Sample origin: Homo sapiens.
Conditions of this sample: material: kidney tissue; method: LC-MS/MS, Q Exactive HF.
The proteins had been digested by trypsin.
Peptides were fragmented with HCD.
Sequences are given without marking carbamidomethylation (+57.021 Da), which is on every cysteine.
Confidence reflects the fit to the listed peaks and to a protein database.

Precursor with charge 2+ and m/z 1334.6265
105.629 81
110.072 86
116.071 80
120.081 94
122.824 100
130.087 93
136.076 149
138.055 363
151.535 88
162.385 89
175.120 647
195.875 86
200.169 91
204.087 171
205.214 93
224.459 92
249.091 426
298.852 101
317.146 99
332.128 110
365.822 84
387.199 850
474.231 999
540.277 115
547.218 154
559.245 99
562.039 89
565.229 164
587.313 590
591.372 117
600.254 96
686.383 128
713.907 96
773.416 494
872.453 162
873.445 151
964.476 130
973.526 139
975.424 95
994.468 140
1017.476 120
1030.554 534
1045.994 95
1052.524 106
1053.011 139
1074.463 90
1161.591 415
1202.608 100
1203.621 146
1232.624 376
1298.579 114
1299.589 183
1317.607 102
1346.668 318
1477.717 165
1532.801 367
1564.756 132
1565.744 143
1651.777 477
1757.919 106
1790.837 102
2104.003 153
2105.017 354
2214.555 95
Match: M(+15.99)TTQSPLNQSSMNAMGSLSVLSPDR (secure, 99%)
Modifications: oxidation on M1
Theoretical neutral mass: 2667.2302 Da
Share of listed intensity explained: 62%
Backbone bonds with an ion: 16 of 24
Species: Homo sapiens
Order taken from the database: M1-T2, T3-S5, P6-Q9, S17-L18, P23-D24
Fragment annotation: 175.120 (y1) | 249.091 (b2) | 317.146 (TQS internal) | 332.128 (b3-H2O) | 387.199 (y3) | 474.231 (y4) | 540.277 (PLNQS internal) | 547.218 (b5-H2O) | 565.229 (b5) | 587.313 (y5) | 686.383 (y6) | 773.416 (y7) | 973.526 (y9) | 1017.476 (b9) | 1030.554 (y10) | 1052.524 (y20 2+) | 1161.591 (y11) | 1232.624 (y12) | 1346.668 (y13) | 1477.717 (y14) | 1564.756 (y15) | 1651.777 (y16) | 2104.003 (y20) | 2105.017 (y20 M+1)